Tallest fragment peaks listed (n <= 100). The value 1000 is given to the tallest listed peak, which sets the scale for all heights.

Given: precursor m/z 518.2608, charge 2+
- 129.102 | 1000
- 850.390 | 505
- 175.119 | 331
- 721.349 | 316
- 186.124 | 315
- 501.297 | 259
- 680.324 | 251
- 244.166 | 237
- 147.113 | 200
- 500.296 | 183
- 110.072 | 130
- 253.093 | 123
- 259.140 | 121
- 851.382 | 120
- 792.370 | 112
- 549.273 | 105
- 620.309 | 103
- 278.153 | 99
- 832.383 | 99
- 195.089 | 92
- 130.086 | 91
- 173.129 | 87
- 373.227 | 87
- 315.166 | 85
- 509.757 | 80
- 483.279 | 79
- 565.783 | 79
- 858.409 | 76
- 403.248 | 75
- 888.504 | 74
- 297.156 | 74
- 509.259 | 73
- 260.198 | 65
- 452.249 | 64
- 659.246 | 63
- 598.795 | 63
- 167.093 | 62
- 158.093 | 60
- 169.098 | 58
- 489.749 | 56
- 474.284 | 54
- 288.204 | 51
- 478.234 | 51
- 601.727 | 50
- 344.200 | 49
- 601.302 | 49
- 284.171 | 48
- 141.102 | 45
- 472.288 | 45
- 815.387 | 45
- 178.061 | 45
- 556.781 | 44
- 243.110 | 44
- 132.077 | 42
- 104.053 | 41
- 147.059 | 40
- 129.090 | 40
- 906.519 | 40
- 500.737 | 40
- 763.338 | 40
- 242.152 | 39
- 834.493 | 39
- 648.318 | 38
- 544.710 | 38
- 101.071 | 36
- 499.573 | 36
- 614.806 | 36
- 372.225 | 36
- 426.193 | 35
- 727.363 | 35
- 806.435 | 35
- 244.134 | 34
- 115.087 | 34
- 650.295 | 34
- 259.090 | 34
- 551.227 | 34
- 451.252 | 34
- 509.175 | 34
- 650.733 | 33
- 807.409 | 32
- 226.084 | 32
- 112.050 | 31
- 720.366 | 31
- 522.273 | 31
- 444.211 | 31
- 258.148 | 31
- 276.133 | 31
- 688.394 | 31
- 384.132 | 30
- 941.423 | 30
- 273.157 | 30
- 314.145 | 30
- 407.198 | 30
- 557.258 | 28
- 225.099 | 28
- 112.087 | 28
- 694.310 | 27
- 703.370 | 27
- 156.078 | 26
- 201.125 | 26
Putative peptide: GKETAAAEMK (99%)
Modifications: none | Monoisotopic mass: 1034.5066 Da | Error: +0.4 ppm | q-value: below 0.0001
Assignments: 129.102 y1-H2O; 850.390 y8; 721.349 y7; 186.124 b2; 147.113 y1; 549.273 y5; 620.309 y6; 278.153 y2; 832.383 y8-H2O; 130.086 y1-NH3; 315.166 b3; 509.757 prec-NH3^2; 297.156 b3-H2O; 509.259 prec-H2O^2; 169.098 b2-NH3; 489.749 y9^2; 478.234 y4; 104.053 imm M; 407.198 y3

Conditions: Biological source: Akkermansia muciniphila ATCC BAA-835. Sample conditions: strain: MucT (ATCC BAA-835); material: cells; medium: basal medium; treatment: vehicle control; time: 12 h. Digestion was done with trypsin. Acquisition details: instrument Orbitrap Exploris 480, fragmentation HCD.